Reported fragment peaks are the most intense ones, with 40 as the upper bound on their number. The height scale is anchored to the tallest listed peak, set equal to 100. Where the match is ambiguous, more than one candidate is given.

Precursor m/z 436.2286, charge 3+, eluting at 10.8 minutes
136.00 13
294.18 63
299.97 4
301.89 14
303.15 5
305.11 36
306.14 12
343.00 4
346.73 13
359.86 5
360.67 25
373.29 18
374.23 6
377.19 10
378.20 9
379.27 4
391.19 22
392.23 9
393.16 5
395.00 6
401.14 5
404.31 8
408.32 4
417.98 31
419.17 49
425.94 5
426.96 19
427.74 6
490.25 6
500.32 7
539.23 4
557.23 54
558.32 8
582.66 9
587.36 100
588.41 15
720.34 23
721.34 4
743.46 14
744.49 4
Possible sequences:
- AAEEVGYPVMIK, high
Modified residues: none; Cleavages seen: 7 of 11; Organism: Mus musculus; Observed mass: 1305.664 Da
Peak assignments:
y(5): 587.36
y(5)++: 294.18
b(6): 557.23
b(7)++: 360.67
b(7): 720.34
y(3): 391.19
y(5) 13C: 588.41
imm Y: 136.00
y(10)++: 582.66
y(7)++: 404.31
b(6) 13C: 558.32
b(5): 500.32
y(4): 490.25
b(4): 401.14
b(7) 13C: 721.34
b(6)-H2O: 539.23

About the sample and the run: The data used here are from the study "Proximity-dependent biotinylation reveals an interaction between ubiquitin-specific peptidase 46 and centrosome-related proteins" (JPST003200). The sample under study is from Mus musculus. Conditions of this sample: strain: Neuro2a; material: cells; treatment: biotin; extract: streptavidin pull-down, SDS-PAGE gel slice, in-gel trypsin digest; method: nanoLC C18, LTQ-Orbitrap Velos Pro, data-dependent CID. The proteins had been digested by trypsin. Fragment tolerance: 0.5 m/z.